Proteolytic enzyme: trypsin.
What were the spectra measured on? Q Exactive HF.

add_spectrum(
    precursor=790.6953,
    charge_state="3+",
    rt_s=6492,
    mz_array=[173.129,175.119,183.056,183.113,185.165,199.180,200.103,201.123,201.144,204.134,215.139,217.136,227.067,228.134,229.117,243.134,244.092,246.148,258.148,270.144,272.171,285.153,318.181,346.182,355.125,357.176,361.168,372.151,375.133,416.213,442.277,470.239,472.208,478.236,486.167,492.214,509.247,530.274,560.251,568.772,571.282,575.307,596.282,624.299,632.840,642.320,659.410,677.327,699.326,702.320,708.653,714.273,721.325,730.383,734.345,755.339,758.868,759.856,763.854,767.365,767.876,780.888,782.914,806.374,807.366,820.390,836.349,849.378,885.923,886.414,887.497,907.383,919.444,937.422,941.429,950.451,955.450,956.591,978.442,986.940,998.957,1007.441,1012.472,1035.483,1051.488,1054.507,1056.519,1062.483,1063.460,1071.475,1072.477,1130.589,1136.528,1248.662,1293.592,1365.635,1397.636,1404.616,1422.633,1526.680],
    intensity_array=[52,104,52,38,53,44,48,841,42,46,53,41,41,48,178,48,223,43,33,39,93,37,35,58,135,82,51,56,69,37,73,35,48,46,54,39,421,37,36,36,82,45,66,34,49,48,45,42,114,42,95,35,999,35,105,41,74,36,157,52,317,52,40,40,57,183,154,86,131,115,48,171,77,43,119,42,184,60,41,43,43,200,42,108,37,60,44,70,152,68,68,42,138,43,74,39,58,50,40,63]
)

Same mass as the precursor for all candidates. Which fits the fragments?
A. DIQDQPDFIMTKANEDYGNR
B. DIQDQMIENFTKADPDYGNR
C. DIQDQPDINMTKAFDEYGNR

Best fit: B

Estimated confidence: almost certain
Interpreted peaks: y1 at 175.119 | y3 at 346.182 | y4 at 509.247 | y6 at 721.325 | y6^2+ at 361.168 | y7 at 836.349 | y8 at 907.383 | y9 at 1035.483 | y10 at 1136.528 | y10^2+ at 568.772 | y12 at 1397.636 | y12^2+ at 699.326 | y13 at 1526.680 | y13^2+ at 763.854 | y14^2+ at 820.390 | y15^2+ at 885.923 | y17^2+ at 1007.441 | y18^2+ at 1071.475 | b2 at 229.117 | b3 at 357.176 | b4 at 472.208 | b13^2+ at 767.876 | y4-NH3 at 492.214 | y10-NH3^2+ at 560.251 | y13-NH3^2+ at 755.339 | y16-NH3^2+ at 941.429 | y17-NH3^2+ at 998.957 | y18-H2O^2+ at 1062.483 | b6-NH3 at 714.273 | b13-H2O^2+ at 758.868 | a2 at 201.123 | internal IE-CO at 215.139 | internal IE at 243.134 | internal QD at 244.092 | internal QDQ at 372.151 | internal DQM at 375.133 | internal TKAD at 416.213